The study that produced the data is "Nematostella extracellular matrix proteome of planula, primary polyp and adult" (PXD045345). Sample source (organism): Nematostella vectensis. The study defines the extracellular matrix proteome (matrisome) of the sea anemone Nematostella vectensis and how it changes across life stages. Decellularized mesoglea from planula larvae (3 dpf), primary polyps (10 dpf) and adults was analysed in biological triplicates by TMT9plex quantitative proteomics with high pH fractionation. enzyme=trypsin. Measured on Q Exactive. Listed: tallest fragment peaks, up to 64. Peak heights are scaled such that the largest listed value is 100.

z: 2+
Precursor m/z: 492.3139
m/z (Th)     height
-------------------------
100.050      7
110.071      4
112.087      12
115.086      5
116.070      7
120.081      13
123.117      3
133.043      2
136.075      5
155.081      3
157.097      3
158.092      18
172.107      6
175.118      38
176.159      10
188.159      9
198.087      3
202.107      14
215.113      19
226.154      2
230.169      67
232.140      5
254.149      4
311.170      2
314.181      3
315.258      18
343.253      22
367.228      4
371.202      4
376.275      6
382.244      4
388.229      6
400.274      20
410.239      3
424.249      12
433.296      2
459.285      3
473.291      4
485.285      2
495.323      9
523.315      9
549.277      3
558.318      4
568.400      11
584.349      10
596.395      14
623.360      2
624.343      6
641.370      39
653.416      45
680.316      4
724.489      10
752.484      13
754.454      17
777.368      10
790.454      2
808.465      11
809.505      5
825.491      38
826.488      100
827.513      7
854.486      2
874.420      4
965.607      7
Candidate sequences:
1. [TMT6plex]-LGPVGVGR (confidence 0.99)
Chemical formula: C41[13C]4H79N12[15N]O11; Mass error: +0.6 ppm; Share of listed intensity explained: 52%; Bonds covered: 6 of 7; Protein: Uncharacterized protein (NEMVEDRAFT_v1g243682, A7S917); Location: 260-267; Order taken from the database: P3-V4
Annotated peaks:
imm. R-17 112.087
y1-17 158.092
y1 175.118
y2-17 215.113
tag ion 230.169
y2 232.140
internal GPV 254.149
internal GPVG 311.170
y3-17 314.181
a1 315.258
b1 343.253
y4-17 371.202
y4 388.229
b2 400.274
internal PVGVG 410.239
a4 568.400
y6 584.349
b4 596.395
y7-17 624.343
y7 641.370
b5 653.416
a6 724.489
b6 752.484
b7 809.505